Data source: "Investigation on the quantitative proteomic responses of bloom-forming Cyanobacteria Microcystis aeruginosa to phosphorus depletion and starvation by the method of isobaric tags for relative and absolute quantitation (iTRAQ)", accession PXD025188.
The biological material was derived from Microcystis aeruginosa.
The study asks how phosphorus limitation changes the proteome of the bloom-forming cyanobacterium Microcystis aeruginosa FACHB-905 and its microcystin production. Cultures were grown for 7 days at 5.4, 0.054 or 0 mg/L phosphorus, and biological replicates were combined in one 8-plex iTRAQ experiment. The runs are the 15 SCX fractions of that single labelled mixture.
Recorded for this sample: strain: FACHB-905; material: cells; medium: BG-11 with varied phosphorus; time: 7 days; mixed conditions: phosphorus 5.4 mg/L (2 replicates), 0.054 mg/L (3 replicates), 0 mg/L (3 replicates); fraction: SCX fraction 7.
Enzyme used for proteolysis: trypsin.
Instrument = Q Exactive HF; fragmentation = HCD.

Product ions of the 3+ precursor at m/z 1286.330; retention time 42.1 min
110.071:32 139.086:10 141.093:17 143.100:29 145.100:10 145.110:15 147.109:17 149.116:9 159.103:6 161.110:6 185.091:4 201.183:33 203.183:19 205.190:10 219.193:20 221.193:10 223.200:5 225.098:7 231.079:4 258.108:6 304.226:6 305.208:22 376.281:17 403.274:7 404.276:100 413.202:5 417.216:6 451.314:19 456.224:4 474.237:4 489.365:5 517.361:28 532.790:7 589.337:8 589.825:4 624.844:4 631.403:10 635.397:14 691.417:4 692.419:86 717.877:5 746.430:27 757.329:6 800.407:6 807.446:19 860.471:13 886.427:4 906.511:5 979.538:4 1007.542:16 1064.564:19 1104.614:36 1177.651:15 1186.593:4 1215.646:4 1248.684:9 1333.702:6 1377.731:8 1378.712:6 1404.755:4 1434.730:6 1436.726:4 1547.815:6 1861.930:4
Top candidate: (+304.21)-VINDNFGLAEGLMTTVHSM(+15.99)TATQPTVDGPSK(+304.21) isolated at M+1
Estimated probability: 70%
Lower-ranked matches: (+304.21)-VINDNFGLAEGLM(+15.99)TTVHSMTATQPTVDGPSK(+304.21) isolated at M+1 (prob. 30%)
The peaks do not settle the modification site.
Protein's organism: Microcystis aeruginosa
Peak identities, taking the likeliest candidate:
110.071 32 immonium H
139.086 10 none
141.093 17 none
143.100 29 none
145.100 10 none
145.110 15 none
147.109 17 none
149.116 9 none
159.103 6 none
161.110 6 none
185.091 4 internal PS
201.183 33 none
203.183 19 none
205.190 10 none
219.193 20 none
221.193 10 none
223.200 5 none
225.098 7 internal HS
231.079 4 none
258.108 6 internal AEG
304.226 6 none
305.208 22 cleaved tag
376.281 17 a1
403.274 7 none
404.276 100 b1
413.202 5 internal PTVD
417.216 6 none
451.314 19 y1
456.224 4 none
474.237 4 none
489.365 5 a2
517.361 28 b2
532.790 7 none
589.337 8 none
589.825 4 none
624.844 4 none
631.403 10 b3
635.397 14 y3
691.417 4 none
692.419 86 y4
717.877 5 none
746.430 27 b4
757.329 6 none
800.407 6 none
807.446 19 y5
860.471 13 b5
886.427 4 none
906.511 5 y6
979.538 4 a6
1007.542 16 b6
1064.564 19 b7
1104.614 36 y8
1177.651 15 b8
1186.593 4 none
1215.646 4 y9-17
1248.684 9 b9
1333.702 6 y10
1377.731 8 b10
1378.712 6 none
1404.755 4 y11
1434.730 6 b11
1436.726 4 none
1547.815 6 b12
1861.930 4 none